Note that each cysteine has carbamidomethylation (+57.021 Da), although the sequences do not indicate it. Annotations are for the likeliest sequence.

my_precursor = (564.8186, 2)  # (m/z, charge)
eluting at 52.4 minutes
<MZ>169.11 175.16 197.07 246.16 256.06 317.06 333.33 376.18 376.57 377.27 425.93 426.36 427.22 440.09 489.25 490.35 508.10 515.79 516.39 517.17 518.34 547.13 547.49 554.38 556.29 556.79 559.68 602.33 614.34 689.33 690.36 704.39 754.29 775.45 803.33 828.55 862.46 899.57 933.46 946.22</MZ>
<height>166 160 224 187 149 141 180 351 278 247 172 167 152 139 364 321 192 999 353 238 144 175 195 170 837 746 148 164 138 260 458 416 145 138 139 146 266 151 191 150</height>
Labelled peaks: [(175.16, "y_1"), (376.18, "y_4"), (489.25, "y_5"), (602.33, "y_6"), (197.07, "b_2"), (426.36, "b_5"), (169.11, "a_2"), (556.79, "precursor-NH3 2+")]
ID: VPASATILGSGR - 0.85; or something else - 0.15
Molecular formula: C48H85N15O16 | Calculated monoisotopic mass: 1127.6299 Da | Error: -6.4 ppm | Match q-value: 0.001 | Protein: Acyl-CoA dehydrogenase family member 11 (AB1Y20_008134, A0AB34ITW0) | Protein positions: 686-697 | Species: Prymnesium parvum

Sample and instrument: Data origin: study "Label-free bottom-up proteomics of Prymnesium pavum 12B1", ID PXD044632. Species of origin: Prymnesium parvum. Proteolysis: trypsin. The fragmentation method was CID, and the measurements were made on Orbitrap Fusion. The fragment scans are low resolution (about ±0.5 m/z).